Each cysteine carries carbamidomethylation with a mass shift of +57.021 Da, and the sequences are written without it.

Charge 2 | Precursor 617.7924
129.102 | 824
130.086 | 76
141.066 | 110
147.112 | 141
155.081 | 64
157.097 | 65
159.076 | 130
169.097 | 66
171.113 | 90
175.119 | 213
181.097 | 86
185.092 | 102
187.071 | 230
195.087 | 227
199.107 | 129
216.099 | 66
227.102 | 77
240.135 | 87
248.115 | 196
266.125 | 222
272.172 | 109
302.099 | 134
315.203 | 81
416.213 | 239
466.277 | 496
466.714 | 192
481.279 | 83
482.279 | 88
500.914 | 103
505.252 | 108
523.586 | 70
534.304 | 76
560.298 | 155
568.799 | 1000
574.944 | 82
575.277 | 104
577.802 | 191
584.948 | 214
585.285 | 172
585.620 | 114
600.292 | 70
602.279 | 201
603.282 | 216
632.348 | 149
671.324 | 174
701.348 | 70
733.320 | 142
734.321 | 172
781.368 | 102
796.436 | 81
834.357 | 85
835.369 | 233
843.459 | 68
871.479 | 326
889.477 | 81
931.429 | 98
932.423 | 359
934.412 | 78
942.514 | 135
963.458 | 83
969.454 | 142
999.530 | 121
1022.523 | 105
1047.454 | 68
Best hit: HGAPAAPS(+79.97)PPPR, very strong
PTMs: phosphorylation on S8; Chemical formula: C51H80N17O17P; Monoisotopic mass: 1233.5656 Da; Precursor mass error: +3.8 ppm; Bond coverage: 6 of 11; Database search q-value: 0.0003; Precursor neutral mass: 1233.570 Da; Order not fixed by the main ion series: H1-G2, P4-A6, P7-S8
Fragment assignments:
175.119	y(1)
195.087	b(2)
240.135	int(APA)
248.115	b(3)-H2O
266.125	b(3)
272.172	y(2)
466.277	y(4)
505.252	b(6)
568.799	parent-H3PO4 2+
632.348	y(6)-H3PO4
671.324	b(8)-H3PO4
871.479	y(9)-H3PO4
942.514	y(10)-H3PO4
969.454	y(9)
999.530	y(11)-H3PO4
Probable co-eluting peptide: ADDPTMGEGPDK, 2+, precursor 616.76. Ions: y(1) 147.112, b(2) 187.071, b(3) 302.099, y(4) 416.213, y(6) 602.279, y(7) 733.320

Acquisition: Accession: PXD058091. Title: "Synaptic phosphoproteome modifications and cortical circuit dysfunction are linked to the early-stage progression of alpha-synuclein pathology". The specimen is from Mus musculus. Conditions of this sample: strain: C57; material: sensorimotor cortex homogenate; treatment: alpha-synuclein preformed fibrils; time: 3 months post-injection; extract: phosphopeptide enrichment (PolyMAC). Digestion enzyme: trypsin. MS2 spectra: HCD, acquired on Orbitrap Fusion Lumos.